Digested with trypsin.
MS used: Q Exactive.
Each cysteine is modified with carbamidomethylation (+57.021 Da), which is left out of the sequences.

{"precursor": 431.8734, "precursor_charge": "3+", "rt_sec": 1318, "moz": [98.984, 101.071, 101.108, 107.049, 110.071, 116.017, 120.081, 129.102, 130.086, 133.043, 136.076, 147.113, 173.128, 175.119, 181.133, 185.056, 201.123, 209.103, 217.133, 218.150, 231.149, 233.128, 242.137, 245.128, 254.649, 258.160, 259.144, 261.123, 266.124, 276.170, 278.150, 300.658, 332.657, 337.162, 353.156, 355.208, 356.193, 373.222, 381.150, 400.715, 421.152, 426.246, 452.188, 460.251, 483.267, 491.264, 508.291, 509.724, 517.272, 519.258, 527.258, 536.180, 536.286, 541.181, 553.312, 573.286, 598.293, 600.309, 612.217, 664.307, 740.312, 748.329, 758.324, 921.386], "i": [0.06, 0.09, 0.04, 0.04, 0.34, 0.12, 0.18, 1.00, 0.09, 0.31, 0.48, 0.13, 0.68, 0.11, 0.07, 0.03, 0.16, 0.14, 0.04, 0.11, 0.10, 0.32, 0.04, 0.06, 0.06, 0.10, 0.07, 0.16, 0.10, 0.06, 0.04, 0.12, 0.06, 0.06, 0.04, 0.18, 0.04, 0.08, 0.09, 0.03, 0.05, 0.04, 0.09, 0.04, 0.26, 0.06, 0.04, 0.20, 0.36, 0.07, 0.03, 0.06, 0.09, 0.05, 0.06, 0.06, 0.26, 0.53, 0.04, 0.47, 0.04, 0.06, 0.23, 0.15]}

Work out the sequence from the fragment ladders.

For the precursor at m/z 431.8734 in charge state 3+, the neutral mass is 1292.598 Da.

From a start of water plus a proton (19.018), the y ions read from the C-terminal end:
y1 147.113: +128.095 = K
y2 218.150: +71.037 = A
y3 355.208: +137.058 = H
y4 426.246: +71.038 = A
y5 483.267: +57.021 = G
y6 598.293: +115.026 = D
y7 758.324: +160.031 = C(+57.02)
y8 921.386: +163.062 = Y
Between the last y ion and the whole peptide (MH+): 372.22 = a gap (residues unknown)

Take a proton (1.007) as the start and read the b series from the N-terminus:
b2 276.170: +275.163 = possibly F + K (order not shown)
b3 373.222: +97.052 = P
b4 536.286: +163.064 = Y

Combined: [gap 275.163]PYCDGAHAK. These steps give only the mass of each gap.

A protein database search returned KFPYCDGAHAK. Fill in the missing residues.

The gap of 275.163 is KF, calculated 275.163.
Whole peptide: calculated 1292.597 Da, measured 1292.598.

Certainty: secure, 99%
Fragment ions: y1 147.113 | y2 218.150 | y3 355.208 | y4 426.246 | y5 483.267 | y5²⁺ 242.137 | y6 598.293 | y7 758.324 | y8 921.386 | y9²⁺ 509.724 | b2 276.170 | b3 373.222 | b4 536.286 | y1-H2O 129.102 | y1-NH3 130.086 | y2-NH3 201.123 | y7-H2O 740.312 | y8-H2O²⁺ 452.188 | b2-H2O 258.160 | b2-NH3 259.144 | b3-NH3 356.193 | b4-NH3 519.258 | a1 101.108 | a4 508.291 | GAH internal 266.124 | GAHA internal 337.162 | DGAH internal 381.150 | PYC internal 421.152 | PYCD internal 536.180 | immonium H 110.071 | immonium F 120.081 | immonium C(cam) 133.043 | immonium Y 136.076